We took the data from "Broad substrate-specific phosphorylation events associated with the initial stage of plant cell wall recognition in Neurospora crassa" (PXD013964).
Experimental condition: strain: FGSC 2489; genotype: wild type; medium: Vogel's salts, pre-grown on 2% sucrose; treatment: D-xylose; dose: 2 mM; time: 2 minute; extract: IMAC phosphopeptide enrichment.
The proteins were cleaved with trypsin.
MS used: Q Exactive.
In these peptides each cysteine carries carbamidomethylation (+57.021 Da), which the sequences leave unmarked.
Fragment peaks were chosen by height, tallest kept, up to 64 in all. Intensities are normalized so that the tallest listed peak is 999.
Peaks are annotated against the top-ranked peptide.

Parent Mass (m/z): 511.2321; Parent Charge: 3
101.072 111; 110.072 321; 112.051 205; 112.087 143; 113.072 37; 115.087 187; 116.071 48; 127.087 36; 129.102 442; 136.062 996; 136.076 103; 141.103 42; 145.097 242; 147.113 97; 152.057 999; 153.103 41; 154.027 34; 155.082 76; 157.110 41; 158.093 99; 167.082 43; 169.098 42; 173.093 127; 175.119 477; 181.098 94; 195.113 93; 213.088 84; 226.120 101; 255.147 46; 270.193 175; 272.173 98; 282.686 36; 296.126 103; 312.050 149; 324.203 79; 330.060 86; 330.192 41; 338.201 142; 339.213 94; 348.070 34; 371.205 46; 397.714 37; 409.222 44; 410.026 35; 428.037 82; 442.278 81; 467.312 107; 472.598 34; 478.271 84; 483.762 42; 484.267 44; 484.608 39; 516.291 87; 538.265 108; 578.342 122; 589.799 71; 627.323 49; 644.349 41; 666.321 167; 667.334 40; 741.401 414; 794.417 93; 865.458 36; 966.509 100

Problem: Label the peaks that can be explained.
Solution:
175.119 → y1
409.222 → y3
538.265 → y4
666.321 → y5
794.417 → y6
397.714 → y6++
865.458 → y7
966.509 → y8
483.762 → y8++
589.799 → y10++
173.093 → b2
157.110 → y1-H2O
158.093 → y1-NH3
155.082 → b2-H2O
145.097 → a2
101.072 → imm Q
112.087 → imm R-NH3
136.076 → imm Y
484.267 → y8++ isotope

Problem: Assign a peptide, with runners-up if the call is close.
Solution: TAT[Phospho]PDTAKQEAYR (95%)